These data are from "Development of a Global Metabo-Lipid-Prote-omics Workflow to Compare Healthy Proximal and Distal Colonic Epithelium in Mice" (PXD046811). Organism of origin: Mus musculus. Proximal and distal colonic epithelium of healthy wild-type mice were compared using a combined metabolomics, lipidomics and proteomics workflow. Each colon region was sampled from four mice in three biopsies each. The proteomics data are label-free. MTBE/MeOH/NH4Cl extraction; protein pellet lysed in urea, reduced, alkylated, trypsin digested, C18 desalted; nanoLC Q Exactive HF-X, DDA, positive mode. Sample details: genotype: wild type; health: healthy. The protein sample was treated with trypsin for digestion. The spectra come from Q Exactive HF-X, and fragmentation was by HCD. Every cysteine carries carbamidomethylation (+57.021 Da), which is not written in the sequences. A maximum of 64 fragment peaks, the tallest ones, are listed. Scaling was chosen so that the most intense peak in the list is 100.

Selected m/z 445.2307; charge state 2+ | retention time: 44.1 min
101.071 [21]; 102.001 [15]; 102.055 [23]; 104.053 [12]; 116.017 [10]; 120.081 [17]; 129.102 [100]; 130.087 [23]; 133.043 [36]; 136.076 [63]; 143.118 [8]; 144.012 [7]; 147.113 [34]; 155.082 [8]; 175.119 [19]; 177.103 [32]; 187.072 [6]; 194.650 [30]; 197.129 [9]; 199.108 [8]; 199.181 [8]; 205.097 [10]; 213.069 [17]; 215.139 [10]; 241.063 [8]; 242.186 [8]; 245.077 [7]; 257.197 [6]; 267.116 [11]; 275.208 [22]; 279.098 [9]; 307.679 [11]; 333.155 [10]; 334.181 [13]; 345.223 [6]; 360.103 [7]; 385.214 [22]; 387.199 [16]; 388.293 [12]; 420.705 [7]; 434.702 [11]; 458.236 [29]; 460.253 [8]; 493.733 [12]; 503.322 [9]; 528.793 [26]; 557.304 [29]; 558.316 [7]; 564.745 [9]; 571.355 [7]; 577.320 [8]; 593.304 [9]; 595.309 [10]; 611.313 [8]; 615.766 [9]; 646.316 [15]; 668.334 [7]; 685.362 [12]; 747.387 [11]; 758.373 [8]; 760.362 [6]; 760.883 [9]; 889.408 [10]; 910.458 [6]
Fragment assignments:
175.119 → y1 +R
387.199 → y3 +PD
458.236 → y4 +A
557.304 → y5 +V
685.362 → y6 +Q
205.097 → b2 +GF
333.155 → b3 +Q
668.334 → y6-NH3
334.181 → y6-H2O^2
177.103 → a2
101.071 → Q immonium
120.081 → F immonium
Match: GFQVAPDR (0.99)
Mass error: +1.7 ppm
Matched intensity: 22%
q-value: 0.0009
From protein: Cytoplasmic aconitate hydratase (Aco1, P28271)
Position in protein: 401-408
Precursor neutral mass: 888.447 Da
Residues the ladder does not order: G1-F2, P6-D7
Apparently also in the isolation window: CPEDRPIYDEDLKK [z=4] - y1 147.113, y2 275.208, y3 388.293, y4 503.322, y6 747.387, y7 910.458